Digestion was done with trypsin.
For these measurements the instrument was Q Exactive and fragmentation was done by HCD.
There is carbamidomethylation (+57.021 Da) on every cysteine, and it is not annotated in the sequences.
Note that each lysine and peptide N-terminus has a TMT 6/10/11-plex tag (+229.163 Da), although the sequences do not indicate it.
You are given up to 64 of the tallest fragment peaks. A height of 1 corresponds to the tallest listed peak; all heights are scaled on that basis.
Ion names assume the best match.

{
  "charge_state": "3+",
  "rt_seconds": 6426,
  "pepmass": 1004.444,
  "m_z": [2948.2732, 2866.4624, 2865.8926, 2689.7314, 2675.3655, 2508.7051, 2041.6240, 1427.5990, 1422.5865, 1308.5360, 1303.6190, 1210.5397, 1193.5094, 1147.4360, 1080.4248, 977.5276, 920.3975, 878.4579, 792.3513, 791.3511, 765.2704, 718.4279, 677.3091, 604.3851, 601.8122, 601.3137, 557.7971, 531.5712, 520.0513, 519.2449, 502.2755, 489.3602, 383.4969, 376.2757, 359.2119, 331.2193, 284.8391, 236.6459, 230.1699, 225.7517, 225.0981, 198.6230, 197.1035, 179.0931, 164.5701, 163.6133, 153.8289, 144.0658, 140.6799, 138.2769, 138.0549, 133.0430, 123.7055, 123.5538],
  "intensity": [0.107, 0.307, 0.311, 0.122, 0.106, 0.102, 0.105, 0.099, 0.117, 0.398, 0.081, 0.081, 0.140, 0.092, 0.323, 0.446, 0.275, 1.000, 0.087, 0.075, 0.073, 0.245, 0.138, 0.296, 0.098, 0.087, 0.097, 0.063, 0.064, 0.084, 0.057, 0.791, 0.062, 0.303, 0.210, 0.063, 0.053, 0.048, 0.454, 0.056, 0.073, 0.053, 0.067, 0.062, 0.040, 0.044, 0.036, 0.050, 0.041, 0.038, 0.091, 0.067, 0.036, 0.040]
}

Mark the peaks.
376.2757 (y1), 489.3602 (y2), 604.3851 (y3), 718.4279 (y4), 878.4579 (y5), 977.5276 (y6), 557.7971 (y7++), 601.3137 (y8++), 359.2119 (b1), 519.2449 (b2), 677.3091 (b4), 791.3511 (b5), 920.3975 (b6), 1080.4248 (b7), 1193.5094 (b8), 1308.5360 (b9), 1422.5865 (b10), 1147.4360 (b18++), 331.2193 (a1), 197.1035 (int. SH-CO), 225.0981 (int. SH), 133.0430 (imm C(cam)), 230.1699 (cleaved tag), 601.8122 (y8++ iso1)

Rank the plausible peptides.
ECGTNECLDNNGGCSHVCNDLK
Estimated confidence: 0.99
Runners-up: n/a

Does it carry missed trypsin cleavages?
No, none.